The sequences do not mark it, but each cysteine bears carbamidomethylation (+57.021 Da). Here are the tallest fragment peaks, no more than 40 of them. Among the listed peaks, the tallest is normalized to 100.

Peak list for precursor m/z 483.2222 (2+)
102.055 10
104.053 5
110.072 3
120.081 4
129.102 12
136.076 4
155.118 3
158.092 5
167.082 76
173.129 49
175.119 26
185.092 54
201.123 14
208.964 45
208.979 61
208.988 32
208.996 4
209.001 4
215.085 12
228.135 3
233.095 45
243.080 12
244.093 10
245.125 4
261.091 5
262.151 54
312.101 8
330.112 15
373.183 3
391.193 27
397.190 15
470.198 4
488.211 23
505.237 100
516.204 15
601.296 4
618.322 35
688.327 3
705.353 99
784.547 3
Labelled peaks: 175.119 (y1+ +R); 262.151 (y2+ +S); 391.193 (y3+ +E); 505.237 (y4+ +N); 618.322 (y5+ +L); 705.353 (y6+ +S); 261.091 (b2+ +EM); 158.092 (y1-NH3+); 245.125 (y2-NH3+); 373.183 (y3-H2O+); 488.211 (y4-NH3+); 601.296 (y5-NH3+); 688.327 (y6-NH3+); 243.080 (b2-H2O+); 330.112 (b3-H2O+); 102.055 (a1+); 233.095 (a2+); 173.129 (int SL-CO); 201.123 (int SL); 228.135 (int LN); 244.093 (int NE); 104.053 (immonium M)
Best hit: EMSLNESR
Assignment confidence: toss-up, 50%
Next best: EMSINESR (toss-up, 50%)

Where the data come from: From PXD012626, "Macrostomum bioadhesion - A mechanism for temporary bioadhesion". The sample derives from Macrostomum lignano. Sample details: strain: DV1; material: tail tissue; extract: deglycosylated. The digestion used trypsin. Mass spectrometer: Q Exactive. Fragmentation method: HCD.